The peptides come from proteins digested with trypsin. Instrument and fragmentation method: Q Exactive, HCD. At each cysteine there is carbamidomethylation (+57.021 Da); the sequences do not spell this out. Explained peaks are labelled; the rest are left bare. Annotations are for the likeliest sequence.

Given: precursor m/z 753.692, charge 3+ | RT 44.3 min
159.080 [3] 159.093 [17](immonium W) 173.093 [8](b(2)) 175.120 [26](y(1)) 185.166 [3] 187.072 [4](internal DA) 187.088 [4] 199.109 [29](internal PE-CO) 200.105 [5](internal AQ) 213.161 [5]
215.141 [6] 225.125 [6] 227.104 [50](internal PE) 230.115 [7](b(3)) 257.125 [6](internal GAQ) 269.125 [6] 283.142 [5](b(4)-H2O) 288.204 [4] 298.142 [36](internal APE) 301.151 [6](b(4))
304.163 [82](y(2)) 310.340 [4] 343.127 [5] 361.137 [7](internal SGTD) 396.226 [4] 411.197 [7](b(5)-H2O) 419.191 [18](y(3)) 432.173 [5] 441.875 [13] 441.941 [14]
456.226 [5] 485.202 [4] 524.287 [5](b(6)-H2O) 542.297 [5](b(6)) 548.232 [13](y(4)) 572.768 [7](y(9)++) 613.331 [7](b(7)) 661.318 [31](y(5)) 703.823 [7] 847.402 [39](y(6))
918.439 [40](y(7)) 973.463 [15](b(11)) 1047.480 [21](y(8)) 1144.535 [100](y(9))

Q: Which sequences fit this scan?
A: TAGAQLASGTDAAPEAWLEDER (high)

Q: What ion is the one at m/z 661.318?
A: m/z 661.318 is assigned as y(5), that is, the last 5 residues (LEDER), charge 1+.

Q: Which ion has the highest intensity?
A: At m/z 1144.535: y(9), corresponding to the last 9 residues (PEAWLEDER), charge 1+.